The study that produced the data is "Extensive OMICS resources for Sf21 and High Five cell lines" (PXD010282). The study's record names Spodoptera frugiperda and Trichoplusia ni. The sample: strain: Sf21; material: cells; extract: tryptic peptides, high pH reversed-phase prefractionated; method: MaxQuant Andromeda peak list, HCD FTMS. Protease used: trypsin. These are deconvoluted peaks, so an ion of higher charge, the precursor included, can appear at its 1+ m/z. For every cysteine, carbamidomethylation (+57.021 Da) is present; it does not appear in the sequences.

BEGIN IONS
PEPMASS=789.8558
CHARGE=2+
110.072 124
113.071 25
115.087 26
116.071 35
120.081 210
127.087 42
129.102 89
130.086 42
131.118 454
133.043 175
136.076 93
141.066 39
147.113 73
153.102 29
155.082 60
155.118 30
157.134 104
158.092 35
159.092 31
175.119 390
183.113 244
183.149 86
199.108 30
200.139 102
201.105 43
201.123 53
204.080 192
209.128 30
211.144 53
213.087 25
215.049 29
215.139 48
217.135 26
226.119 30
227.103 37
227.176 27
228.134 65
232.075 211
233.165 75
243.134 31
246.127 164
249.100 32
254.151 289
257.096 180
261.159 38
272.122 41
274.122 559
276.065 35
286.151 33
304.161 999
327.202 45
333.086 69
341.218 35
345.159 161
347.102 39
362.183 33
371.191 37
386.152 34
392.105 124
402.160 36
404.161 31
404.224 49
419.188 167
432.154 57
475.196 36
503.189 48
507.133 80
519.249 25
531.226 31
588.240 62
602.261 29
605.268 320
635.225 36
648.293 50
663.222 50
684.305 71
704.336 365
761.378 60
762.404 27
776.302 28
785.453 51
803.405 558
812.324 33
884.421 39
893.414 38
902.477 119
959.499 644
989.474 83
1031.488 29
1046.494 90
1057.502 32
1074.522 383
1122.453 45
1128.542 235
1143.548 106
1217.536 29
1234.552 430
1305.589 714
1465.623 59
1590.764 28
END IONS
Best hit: ICACDGVVVWDER - firm
Mods: only the fixed ones
Monoisotopic mass: 1577.6966 Da
Share of listed intensity explained: 62%
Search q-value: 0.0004
Precursor neutral mass: 1577.697 Da
Order not fixed by the main ion series: none
Assignments: {"immonium C(cam)": 133.043, "y1-NH3+": 158.092, "immonium W": 159.092, "y1+": 175.119, "internal-CA-CO": 204.080, "internal-CA": 232.075, "a2+": 246.127, "internal-DGV": 272.122, "b2+": 274.122, "internal-CD": 276.065, "y2-H2O+": 286.151, "y2+": 304.161, "internal-CDG": 333.086, "b3+": 345.159, "internal-ACD": 347.102, "internal-DGVV": 371.191, "internal-CAC": 392.105, "y3-NH3+": 402.160, "y3+": 419.188, "internal-CDGV": 432.154, "internal-CACD": 507.133, "y4-NH3+": 588.240, "y4+": 605.268, "y5+": 704.336, "b7+": 776.302, "y6+": 803.405, "y7+": 902.477, "y8+": 959.499, "y9-NH3+": 1057.502, "y9+": 1074.522, "y10-NH3+": 1217.536, "y10+": 1234.552, "y11+": 1305.589, "y12+": 1465.623}